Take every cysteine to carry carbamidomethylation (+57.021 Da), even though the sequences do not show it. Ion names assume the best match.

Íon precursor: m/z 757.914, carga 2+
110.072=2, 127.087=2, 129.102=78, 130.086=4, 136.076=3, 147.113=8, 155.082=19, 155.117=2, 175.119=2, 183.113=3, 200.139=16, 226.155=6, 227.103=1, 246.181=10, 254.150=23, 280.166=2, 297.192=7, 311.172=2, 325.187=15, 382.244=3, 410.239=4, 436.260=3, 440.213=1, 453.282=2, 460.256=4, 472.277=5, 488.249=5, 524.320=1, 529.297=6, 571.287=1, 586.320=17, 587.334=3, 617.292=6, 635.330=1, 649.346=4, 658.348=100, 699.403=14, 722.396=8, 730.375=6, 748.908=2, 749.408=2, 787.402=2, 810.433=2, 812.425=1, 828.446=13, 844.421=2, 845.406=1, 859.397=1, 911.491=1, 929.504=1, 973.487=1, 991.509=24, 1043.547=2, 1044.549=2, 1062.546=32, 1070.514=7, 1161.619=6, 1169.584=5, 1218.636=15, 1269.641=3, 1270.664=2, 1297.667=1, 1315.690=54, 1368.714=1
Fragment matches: 127.09 -> internal PG-CO, 129.10 -> y1-H2O, 130.09 -> y1-NH3, 136.08 -> immonium Y, 147.11 -> y1, 155.08 -> internal PG, 183.11 -> b2-NH3, 200.14 -> b2, 226.16 -> internal KP, 227.10 -> internal PE, 246.18 -> y2, 254.15 -> internal PGV, 280.17 -> b3-NH3, 297.19 -> b3, 325.19 -> internal PGVA, 382.24 -> internal KPGV, 453.28 -> b5, 472.28 -> y4, 488.25 -> internal PGVAY, 524.32 -> b6, 529.30 -> y5, 586.32 -> y6, 617.29 -> internal PGVAYE, 635.33 -> b13^2+, 649.35 -> y13-H2O^2+, 658.35 -> y13^2+, 699.40 -> y7, 722.40 -> y14^2+, 748.91 -> parent-H2O^2+, 749.41 -> parent-NH3^2+, 810.43 -> y8-H2O, 828.45 -> y8, 911.49 -> b9-H2O, 929.50 -> b9, 991.51 -> y9, 1043.55 -> b11, 1044.55 -> b11 13C, 1062.55 -> y10, 1161.62 -> y11, 1218.64 -> y12, 1269.64 -> b13, 1297.67 -> y13-H2O, 1315.69 -> y13, 1368.71 -> b14
ID: AKPGVAYELGGPEVK - confident
Formula: C69H111N17O21 | Backbone bonds with an ion: 13 of 14 | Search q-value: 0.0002

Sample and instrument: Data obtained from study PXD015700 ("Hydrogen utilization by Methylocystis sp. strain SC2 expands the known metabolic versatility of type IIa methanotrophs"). Species of origin: Methylocystis hydrogenophila. Recorded for this sample: strain: SC2; material: cells. Digestion: trypsin. The instrument was Q Exactive.